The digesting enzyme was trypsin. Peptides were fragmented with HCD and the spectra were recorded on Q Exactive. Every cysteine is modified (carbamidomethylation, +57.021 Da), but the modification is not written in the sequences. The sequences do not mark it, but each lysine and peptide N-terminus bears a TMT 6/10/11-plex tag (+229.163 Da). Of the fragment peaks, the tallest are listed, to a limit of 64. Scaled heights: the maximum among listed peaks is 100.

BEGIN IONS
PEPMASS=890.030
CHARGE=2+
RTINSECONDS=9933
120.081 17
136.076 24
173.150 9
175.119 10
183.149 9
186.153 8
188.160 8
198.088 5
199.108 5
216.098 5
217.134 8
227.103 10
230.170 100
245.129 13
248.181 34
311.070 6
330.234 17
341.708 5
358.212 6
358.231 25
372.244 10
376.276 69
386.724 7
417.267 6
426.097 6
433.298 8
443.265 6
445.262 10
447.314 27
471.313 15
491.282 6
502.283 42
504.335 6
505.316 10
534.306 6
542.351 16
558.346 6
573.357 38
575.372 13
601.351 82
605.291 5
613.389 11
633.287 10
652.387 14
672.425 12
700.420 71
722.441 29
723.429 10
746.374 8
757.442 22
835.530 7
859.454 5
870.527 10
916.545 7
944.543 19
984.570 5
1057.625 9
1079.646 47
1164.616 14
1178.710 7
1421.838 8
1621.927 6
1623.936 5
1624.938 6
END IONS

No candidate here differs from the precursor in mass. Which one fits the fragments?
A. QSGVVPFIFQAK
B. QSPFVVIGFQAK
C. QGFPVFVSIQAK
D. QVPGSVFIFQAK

Option A.

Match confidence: 99%
Peak labels: 120.081 = imm. F; 217.134 = internal-PF-CO; 230.170 = tag ion; 245.129 = internal-PF; 330.234 = a1; 358.212 = internal-PFI; 358.231 = b1; 376.276 = y1; 417.267 = a2; 443.265 = internal-VVPF; 445.262 = b2; 447.314 = y2; 502.283 = b3; 558.346 = y3-NH3; 573.357 = a4; 575.372 = y3; 601.351 = b4; 672.425 = a5; 700.420 = b5; 722.441 = y4; 835.530 = y5; 916.545 = a7; 944.543 = b7; 1057.625 = b8; 1079.646 = y7; 1178.710 = y8; 1421.838 = y11